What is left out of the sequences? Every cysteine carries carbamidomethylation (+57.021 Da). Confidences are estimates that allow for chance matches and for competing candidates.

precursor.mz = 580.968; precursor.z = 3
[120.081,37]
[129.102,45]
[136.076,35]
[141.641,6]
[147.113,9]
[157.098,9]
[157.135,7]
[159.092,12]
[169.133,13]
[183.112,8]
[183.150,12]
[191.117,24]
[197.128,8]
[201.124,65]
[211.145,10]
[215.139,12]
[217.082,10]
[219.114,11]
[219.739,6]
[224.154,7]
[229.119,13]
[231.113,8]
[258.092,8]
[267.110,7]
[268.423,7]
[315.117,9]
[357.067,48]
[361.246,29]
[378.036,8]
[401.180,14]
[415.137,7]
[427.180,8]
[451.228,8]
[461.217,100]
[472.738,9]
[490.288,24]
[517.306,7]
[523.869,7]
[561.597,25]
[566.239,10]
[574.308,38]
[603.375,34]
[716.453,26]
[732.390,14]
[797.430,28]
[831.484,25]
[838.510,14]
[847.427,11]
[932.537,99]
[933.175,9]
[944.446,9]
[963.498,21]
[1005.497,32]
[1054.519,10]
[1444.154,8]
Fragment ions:
147.113: y1 +K
461.217: y4 +PGC
231.113: y4++
574.308: y5 +L
847.427: y7 +CI
472.738: y8++ +P
219.114: b2 +AF
797.430: b7
1054.519: b9 +PC
129.102: y1-H2O
191.117: a2
120.081: imm F
ID: AFLLHNTPCILPGCK
Reliability: 99%
Modified residues: only the fixed ones; Molecular formula: C78H125N21O20S2; Share of listed intensity explained: 31%; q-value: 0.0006; Protein match: T-cell immunomodulatory protein (LOC113504624, A0A7E5WQ04); Residues: 341-355; Taxon: Trichoplusia ni; Order not fixed by the main ion series: A1-F2, L3-T7, P12-C14

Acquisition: The study's record names Spodoptera frugiperda and Trichoplusia ni. Experimental condition: strain: High Five; material: cells; extract: tryptic peptides, high pH reversed-phase prefractionated; method: MaxQuant Andromeda peak list, HCD FTMS. Proteins were subjected to digestion with trypsin. Where isotope peaks gave a fragment's charge, it was converted to its singly charged m/z.